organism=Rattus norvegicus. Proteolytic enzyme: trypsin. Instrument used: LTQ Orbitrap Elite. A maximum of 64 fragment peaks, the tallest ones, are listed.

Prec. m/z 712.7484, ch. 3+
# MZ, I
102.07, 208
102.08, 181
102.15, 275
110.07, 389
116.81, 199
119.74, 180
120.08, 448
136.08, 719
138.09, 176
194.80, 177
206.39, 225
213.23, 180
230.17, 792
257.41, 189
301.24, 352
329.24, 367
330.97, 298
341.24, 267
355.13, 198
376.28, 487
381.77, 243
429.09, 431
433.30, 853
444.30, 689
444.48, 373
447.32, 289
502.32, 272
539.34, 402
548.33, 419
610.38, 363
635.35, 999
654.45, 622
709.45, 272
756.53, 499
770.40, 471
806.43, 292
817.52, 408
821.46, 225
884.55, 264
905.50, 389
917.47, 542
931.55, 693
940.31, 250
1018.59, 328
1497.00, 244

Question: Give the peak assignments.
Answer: 136.08 is immonium Y; 230.17 is cleaved tag; 376.28 is y(1); 433.30 is y(2); 444.30 is b(2); 548.33 is y(3); 635.35 is y(4); 654.45 is b(4); 817.52 is b(5); 821.46 is y(6); 931.55 is b(6)

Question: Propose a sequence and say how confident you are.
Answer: (+229.16)-TIPLYNLTGLSVSN(+0.98)GK(+229.16) (confident)

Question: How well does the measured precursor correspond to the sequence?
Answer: Theoretical m/z = 712.7487, thus error = -0.5 ppm.

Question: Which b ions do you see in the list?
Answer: b2, b4, b5 and b6.

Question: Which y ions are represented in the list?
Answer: y1, y2, y3, y4 and y6.

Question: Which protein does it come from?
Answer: Unconventional myosin-Id (Myo1d, Q63357), residues 898 to 913.